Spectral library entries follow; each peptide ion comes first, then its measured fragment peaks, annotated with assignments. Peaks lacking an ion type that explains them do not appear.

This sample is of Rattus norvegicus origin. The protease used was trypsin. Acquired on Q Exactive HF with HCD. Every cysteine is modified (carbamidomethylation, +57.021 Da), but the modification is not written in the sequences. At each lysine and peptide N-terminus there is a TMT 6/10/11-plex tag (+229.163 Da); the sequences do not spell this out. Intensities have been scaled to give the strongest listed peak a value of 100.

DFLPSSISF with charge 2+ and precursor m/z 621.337
120.081   100.0 "immonium F"
605.351   76.9 "b3"
230.171   57.8 "whole tag"
858.461   41.5 "b6-H2O"
253.118   32.9 "y2"
876.471   32.6 "b6"
166.087   31.4 "y1"
492.265   21.9 "b2"
345.199   21.5 "b1"
Chance of being right: 99%

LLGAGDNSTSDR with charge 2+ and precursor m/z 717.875
175.119   100.0 "y1"
230.171   97.5 "whole tag"
343.255   65.5 "b1"
679.302   59.5 "y6"
979.403   46.3 "y10"
756.445   45.8 "b6"
1092.491   42.2 "y11"
456.339   39.3 "b2"
1260.620   32.3 "b11"
708.866   30.0 "precursor-H2O^2"
315.260   25.3 "a1"
513.359   14.5 "b3"
584.402   14.5 "b4"
Chance of being right: 99%

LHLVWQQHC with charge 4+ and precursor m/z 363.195
110.072   100.0 "immonium H"
480.314   93.8 "b2"
343.255   40.5 "b1"
230.170   31.4 "whole tag"
758.301   19.8 "y5"
240.660   19.6 "b2^2"
593.399   15.2 "b3"
452.321   13.4 "a2"
297.203   13.2 "b3^2"
315.261   11.9 "a1"
346.735   8.2 "b4^2"
Chance of being right: 85%

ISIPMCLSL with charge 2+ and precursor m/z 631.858
543.371   100.0 "b3"
771.467   47.1 "b5"
133.043   46.5 "immonium C(cam)"
230.172   38.3 "whole tag"
931.497   32.5 "b6"
219.133   32.2 "y2"
430.288   21.2 "b2"
132.102   12.9 "y1"
525.359   12.7 "b3-H2O"
343.254   11.4 "b1"
389.129   11.0 "int PMC"
515.378   10.3 "a3"
201.124   9.5 "y2-H2O"
903.497   8.1 "a6"
640.421   7.0 "b4"
Chance of being right: 99%

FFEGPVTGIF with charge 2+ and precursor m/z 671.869
710.373   100.0 "b4"
1064.563   57.8 "b8"
906.493   25.8 "b6"
653.351   25.2 "b3"
120.081   22.1 "immonium F"
878.499   18.4 "a6"
143.118   17.8 "int GI-CO"
166.086   15.6 "y1"
1007.543   13.5 "b7"
524.307   11.9 "b2"
692.362   11.4 "b4-H2O"
230.170   10.5 "whole tag"
377.237   10.3 "b1"
1046.554   9.6 "b8-H2O"
272.161   7.2 "int TGI"
279.171   7.0 "y2"
171.113   6.9 "int GI"
159.076   6.8 "int TG"
807.421   5.9 "b5"
989.523   4.3 "b7-H2O"
Chance of being right: 99%